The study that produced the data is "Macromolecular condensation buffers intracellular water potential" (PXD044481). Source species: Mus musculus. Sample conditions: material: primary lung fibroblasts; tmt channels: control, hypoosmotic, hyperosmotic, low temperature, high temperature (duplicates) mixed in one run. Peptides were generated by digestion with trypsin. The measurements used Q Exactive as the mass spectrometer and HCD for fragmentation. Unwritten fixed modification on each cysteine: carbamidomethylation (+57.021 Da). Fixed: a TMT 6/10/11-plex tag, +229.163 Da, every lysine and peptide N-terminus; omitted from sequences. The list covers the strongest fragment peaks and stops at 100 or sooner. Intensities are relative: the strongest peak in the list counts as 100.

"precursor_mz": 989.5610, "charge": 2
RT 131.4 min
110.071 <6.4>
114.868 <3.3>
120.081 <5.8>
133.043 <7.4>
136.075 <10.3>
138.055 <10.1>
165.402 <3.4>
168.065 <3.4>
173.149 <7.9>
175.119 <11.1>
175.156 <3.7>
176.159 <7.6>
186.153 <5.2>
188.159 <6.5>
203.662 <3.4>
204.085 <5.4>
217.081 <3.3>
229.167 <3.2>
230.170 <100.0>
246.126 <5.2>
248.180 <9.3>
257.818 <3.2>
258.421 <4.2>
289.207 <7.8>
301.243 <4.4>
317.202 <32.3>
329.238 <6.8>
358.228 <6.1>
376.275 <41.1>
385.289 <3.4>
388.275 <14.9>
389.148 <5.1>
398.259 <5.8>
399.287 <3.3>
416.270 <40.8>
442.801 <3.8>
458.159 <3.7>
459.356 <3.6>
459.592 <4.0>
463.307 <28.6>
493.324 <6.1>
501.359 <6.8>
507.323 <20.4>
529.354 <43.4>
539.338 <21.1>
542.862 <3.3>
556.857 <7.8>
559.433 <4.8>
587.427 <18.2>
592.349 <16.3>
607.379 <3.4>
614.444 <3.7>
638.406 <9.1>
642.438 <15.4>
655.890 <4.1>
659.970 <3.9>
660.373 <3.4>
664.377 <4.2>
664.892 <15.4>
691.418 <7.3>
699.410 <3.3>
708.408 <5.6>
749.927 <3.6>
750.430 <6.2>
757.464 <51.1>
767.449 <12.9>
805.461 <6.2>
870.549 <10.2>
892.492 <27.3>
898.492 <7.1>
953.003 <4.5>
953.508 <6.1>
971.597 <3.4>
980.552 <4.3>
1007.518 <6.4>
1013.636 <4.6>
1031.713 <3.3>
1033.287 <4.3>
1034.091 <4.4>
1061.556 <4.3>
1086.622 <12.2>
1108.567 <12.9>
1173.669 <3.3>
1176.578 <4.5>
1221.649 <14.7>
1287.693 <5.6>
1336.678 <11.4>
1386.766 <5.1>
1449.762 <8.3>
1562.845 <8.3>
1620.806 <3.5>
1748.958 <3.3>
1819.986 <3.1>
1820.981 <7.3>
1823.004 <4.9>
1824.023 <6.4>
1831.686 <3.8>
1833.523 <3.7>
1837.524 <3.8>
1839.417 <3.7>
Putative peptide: SVLLDLTDSNVESK (confidence 99%)
Modifications: only the fixed ones; Elemental formula: C80[13C]8H150N18[15N]2O30; Monoisotopic mass: 1977.1036 Da; Precursor mass error: +2.0 ppm; Bonds covered: 13 of 13; Observed mass: 1977.107 Da; Order not shown by the fragments: none
Fragment annotation: 217.081 TD internal; 230.170 cleaved tag; 289.207 a1; 317.202 b1; 376.275 y1; 388.275 a2; 398.259 b2-H2O; 416.270 b2; 463.307 y2; 501.359 a3; 529.354 b3; 592.349 y3; 614.444 a4; 642.438 b4; 691.418 y4; 757.464 b5; 805.461 y5; 870.549 b6; 892.492 y6; 971.597 b7; 980.552 parent-H2O^2; 1007.518 y7; 1086.622 b8; 1108.567 y8; 1221.649 y9; 1287.693 b10; 1336.678 y10; 1386.766 b11; 1449.762 y11; 1562.845 y12